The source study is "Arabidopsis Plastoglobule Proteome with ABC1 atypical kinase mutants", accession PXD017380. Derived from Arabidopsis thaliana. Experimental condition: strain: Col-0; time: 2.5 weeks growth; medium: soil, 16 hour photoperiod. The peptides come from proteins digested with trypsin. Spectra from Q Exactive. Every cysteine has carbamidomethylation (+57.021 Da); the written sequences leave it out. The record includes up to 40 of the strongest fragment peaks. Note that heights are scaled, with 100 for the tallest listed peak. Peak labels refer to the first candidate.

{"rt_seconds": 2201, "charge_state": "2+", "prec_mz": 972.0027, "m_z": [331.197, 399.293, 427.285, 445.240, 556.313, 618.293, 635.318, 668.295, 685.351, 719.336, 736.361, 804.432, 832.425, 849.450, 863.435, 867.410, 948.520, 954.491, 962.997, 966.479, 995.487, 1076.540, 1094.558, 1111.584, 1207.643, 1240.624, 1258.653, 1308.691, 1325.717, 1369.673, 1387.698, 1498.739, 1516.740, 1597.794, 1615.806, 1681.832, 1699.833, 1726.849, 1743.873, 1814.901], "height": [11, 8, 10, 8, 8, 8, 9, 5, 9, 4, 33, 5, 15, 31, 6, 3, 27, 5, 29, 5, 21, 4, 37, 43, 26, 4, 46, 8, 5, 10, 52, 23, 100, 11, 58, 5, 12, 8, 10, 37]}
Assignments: y3 at 331.197, y4 at 445.240, y5 at 635.318, y6 at 736.361, y7 at 849.450, y8 at 948.520, y9 at 1111.584, y10 at 1258.653, y11 at 1387.698, y12 at 1516.740, y13 at 1615.806, y14 at 1743.873, y15 at 1814.901, b5 at 556.313, b6 at 685.351, b7 at 832.425, b8 at 995.487, b9 at 1094.558, b10 at 1207.643, b11 at 1308.691, b14 at 1699.833, y5-NH3 at 618.293, y6-NH3 at 719.336, y11-H2O at 1369.673, y13-H2O at 1597.794, y14-NH3 at 1726.849, y14-H2O++ at 863.435, b9-H2O at 1076.540, b14-H2O at 1681.832, a7 at 804.432, parent-H2O++ at 962.997
Rank 1: KAQVEEFYVITW(kyn)NSPK
Estimated probability: 0.90
Modified residues: oxidation to kynurenine on W12
Formula: C90H135N21O27
Explained intensity: 91%
Bonds covered: 14 of 15
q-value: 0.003
Residues whose order the peaks leave open: P15-K16